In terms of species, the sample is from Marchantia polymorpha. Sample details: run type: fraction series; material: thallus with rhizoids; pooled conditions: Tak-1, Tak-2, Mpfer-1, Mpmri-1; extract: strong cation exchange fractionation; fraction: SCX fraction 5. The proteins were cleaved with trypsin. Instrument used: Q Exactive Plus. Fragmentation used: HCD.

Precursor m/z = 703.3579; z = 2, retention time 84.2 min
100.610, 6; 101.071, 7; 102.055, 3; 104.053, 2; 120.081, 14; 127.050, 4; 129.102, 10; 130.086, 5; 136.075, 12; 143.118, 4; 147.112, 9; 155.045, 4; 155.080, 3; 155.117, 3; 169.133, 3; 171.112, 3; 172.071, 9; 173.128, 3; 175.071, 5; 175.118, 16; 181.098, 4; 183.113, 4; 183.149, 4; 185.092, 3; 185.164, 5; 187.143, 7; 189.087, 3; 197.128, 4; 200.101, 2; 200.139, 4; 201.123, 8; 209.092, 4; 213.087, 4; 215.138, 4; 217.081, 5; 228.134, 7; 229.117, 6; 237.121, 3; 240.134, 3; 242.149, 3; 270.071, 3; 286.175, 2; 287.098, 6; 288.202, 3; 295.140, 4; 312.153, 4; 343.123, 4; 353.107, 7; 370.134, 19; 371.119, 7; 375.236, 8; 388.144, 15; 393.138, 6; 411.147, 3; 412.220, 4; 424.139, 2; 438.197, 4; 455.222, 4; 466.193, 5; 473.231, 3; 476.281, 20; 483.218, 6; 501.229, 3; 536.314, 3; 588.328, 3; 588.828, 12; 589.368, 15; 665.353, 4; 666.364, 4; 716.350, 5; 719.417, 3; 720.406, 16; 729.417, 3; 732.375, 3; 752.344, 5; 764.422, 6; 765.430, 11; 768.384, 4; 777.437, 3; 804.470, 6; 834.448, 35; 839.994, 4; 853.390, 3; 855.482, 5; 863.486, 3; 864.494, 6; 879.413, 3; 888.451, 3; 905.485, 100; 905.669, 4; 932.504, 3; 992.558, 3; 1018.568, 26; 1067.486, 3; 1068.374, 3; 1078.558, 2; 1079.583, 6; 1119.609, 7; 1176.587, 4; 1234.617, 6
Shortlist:
* GNDTIANMITSIR [0.99]
Modified residues: none
Theoretical neutral mass: 1404.7031 Da
Mass error: -1.3 ppm
Bonds covered: 11 of 12
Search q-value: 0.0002
Protein match: Small ribosomal subunit protein uS8c (rps8, P06362)
Position in protein: 2-14
Observed mass: 1404.701 Da
Stretches of unproven order: G1-N2
Peak annotations: {"905.485": "y8", "834.448": "y7", "1018.568": "y9", "476.281": "y4", "370.134": "b4-H2O", "720.406": "y6", "175.118": "y1", "388.144": "b4", "589.368": "y5", "172.071": "b2", "201.123": "internal SI", "375.236": "y3", "187.143": "internal TI-CO", "371.119": "b4-NH3", "1119.609": "y10", "483.218": "b5-H2O", "287.098": "b3", "217.081": "internal DT", "215.138": "internal TI", "183.113": "internal SI-H2O", "197.128": "internal TI-H2O", "155.045": "b2-NH3", "270.071": "b3-NH3", "473.231": "a5", "888.451": "y8-NH3", "173.128": "internal SI-CO", "288.202": "y2", "501.229": "b5", "189.087": "internal TS", "104.053": "Imm-M", "286.175": "internal TIA"}